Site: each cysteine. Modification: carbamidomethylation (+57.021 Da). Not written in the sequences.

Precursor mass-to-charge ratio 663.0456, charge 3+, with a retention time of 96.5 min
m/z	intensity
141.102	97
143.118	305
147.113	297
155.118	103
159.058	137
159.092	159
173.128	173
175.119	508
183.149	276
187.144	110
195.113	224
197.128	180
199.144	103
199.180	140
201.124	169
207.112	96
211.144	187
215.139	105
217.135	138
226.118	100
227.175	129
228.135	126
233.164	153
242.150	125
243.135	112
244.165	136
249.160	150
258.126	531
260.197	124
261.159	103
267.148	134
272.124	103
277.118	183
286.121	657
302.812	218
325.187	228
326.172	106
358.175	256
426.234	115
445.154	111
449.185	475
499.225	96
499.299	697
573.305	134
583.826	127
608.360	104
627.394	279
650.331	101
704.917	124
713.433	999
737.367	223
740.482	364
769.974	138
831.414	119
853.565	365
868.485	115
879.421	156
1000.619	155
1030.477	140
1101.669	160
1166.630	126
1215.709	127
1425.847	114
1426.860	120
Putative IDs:
1. (+26)-VCYLPLNTFLLKPVQR (good)
Error: +1.3 ppm
Matched intensity: 59%
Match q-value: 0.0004
Source protein: FERM, ARHGEF and pleckstrin domain-containing protein 2 (Farp2, Q91VS8)
Residues: 672-687
Species: Mus musculus
Neutral mass: 1986.115 Da
Fragment annotation:
ion	m/z
y12^2+	713.433
y4	499.299
b2	286.121
a2	258.126
y1	175.119
b3	449.185
y7	853.565
y6	740.482
y5	627.394
LP-CO internal	183.149
PLN internal	325.187
LP internal	211.144
PV internal	197.128
y9	1101.669
y8	1000.619
FL-CO internal	233.164
LL-CO internal	199.180
y13^2+	769.974
PLNTF internal	573.305
LL internal	227.175
y10	1215.709
LN internal	228.135
y12-NH3^2+	704.917
y12 13C	1426.860
PLNT internal	426.234
y12	1425.847
y10^2+	608.360
FL internal	261.159

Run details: In terms of species, the sample is from Mus musculus. Recorded for this sample: strain: C57BL/6; material: jejunum enterocytes. The proteins underwent trypsin digestion. Precursors were fragmented using HCD.